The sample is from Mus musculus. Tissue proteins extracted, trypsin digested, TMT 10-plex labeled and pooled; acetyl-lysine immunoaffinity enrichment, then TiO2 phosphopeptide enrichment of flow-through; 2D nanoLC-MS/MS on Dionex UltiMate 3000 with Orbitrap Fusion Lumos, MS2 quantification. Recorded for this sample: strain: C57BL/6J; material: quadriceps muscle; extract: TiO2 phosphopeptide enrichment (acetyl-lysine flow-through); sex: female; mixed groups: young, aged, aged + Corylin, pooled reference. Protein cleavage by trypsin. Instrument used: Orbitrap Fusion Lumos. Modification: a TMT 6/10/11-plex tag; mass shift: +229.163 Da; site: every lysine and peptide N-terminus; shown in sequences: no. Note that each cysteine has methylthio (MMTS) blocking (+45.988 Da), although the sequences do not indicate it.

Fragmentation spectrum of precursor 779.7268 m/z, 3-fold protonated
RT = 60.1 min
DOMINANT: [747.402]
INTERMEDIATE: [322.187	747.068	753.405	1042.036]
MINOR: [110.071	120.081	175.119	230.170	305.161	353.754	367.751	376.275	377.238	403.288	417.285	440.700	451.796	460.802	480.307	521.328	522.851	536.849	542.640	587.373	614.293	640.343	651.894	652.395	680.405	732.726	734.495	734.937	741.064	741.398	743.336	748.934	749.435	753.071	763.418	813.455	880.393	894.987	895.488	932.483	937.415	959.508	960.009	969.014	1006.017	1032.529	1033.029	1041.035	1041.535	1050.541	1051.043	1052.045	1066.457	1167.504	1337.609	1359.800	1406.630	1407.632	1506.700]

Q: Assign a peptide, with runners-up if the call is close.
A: FKVS[Phospho]GLTEGHEYEFR
Probability: 0.99

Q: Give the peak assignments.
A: 175.119 -> y1 | 322.187 -> y2 | 614.293 -> y4 | 743.336 -> y5 | 880.393 -> y6 | 440.700 -> y6++ | 937.415 -> y7 | 1066.457 -> y8 | 1167.504 -> y9 | 1337.609 -> y11 | 377.238 -> b1 | 734.495 -> b2 | 367.751 -> b2++ | 417.285 -> b3++ | 305.161 -> y2-NH3 | 1406.630 -> y12-H3PO4 | 451.796 -> b4-H3PO4++ | 480.307 -> b5-H3PO4++ | 536.849 -> b6-H3PO4++ | 587.373 -> b7-H3PO4++ | 651.894 -> b8-H3PO4++ | 1359.800 -> b9-H3PO4 | 680.405 -> b9-H3PO4++ | 748.934 -> b10-H3PO4++ | 813.455 -> b11-H3PO4++ | 894.987 -> b12-H3PO4++ | 959.508 -> b13-H3PO4++ | 747.068 -> parent-H3PO4+++ | 110.071 -> immonium H | 120.081 -> immonium F | 230.170 -> intact tag | 652.395 -> b8-H3PO4++ iso1 | 749.435 -> b10-H3PO4++ iso1 | 895.488 -> b12-H3PO4++ iso1 | 960.009 -> b13-H3PO4++ iso1 | 1407.632 -> y12-H3PO4 iso1

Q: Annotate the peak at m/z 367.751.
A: The peak at m/z 367.751 is b2++: the first 2 residues (FK), charge 2+.

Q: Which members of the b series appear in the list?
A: b1, b2 and b3.